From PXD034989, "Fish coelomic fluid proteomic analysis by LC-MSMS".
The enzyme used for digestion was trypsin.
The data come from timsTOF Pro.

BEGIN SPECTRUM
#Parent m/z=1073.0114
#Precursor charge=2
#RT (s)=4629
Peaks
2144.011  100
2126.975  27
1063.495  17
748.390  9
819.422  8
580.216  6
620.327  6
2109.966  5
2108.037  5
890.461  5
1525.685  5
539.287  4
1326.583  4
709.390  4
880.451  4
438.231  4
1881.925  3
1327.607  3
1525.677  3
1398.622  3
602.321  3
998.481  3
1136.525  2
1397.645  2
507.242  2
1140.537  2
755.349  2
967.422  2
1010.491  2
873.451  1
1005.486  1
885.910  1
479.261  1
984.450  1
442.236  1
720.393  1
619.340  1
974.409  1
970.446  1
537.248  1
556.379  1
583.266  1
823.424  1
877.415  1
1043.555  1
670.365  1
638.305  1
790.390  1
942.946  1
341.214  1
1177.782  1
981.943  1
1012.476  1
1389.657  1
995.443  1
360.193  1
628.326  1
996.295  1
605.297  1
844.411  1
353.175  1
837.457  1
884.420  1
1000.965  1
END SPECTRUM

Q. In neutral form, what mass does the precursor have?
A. The neutral mass is 2144.008 Da, from (m/z − 1.00728) × 2.

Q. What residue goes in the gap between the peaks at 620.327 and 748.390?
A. Gap: 128.063 | Match: glutamine (Q) | Residue mass: 128.059

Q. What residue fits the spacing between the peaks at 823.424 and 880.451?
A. Gap 57.027: glycine (G), residue mass 57.021.

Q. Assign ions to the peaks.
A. 438.231 (y4) | 539.287 (y5 +T) | 709.390 (y7 +GL) | 823.424 (y8 +N) | 880.451 (y9 +G) | 1140.537 (y11 +ME) | 1326.583 (y13 +AD) | 1397.645 (y14 +A) | 1525.685 (y15 +Q) | 884.420 (y17²⁺ +EI) | 507.242 (b4) | 620.327 (b5 +I) | 748.390 (b6 +Q) | 819.422 (b7 +A) | 890.461 (b8 +A) | 1005.486 (b9 +D) | 1136.525 (b10 +M) | 360.193 (b3-H2O) | 602.321 (b5-H2O) | 873.451 (b8-NH3) | 720.393 (a6)

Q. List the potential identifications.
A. {"YTLEIQAADMEGNGLTSFGK": "99%"}

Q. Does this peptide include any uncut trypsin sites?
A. No.

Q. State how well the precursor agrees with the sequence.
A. From the calculated m/z, 1073.0121, an error of -0.6 ppm follows.

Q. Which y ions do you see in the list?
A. y4, y5, y7, y8, y9, y11, y13, y14, y15 and y17.